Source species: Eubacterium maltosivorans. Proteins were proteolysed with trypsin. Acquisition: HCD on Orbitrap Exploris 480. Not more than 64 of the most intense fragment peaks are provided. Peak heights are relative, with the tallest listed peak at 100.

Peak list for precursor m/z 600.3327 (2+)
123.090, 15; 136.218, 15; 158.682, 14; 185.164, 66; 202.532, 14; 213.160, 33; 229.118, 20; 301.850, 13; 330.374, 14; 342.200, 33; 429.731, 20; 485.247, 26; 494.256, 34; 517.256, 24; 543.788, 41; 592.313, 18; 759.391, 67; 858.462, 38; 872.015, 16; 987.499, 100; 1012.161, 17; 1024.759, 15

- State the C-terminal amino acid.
  That is arginine (R).

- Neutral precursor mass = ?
  1198.651 Da; that is (m/z − 1.00728) times 2.

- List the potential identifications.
  IVEVNKNMPR
P(correct): 0.99

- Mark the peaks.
  a2 185.164
b2 213.160
internal VE 229.118
b3 342.200
y7^2 429.731
y8-H2O^2 485.247
y8^2 494.256
y4 517.256
y9^2 543.788
y6 759.391
y7 858.462
y8 987.499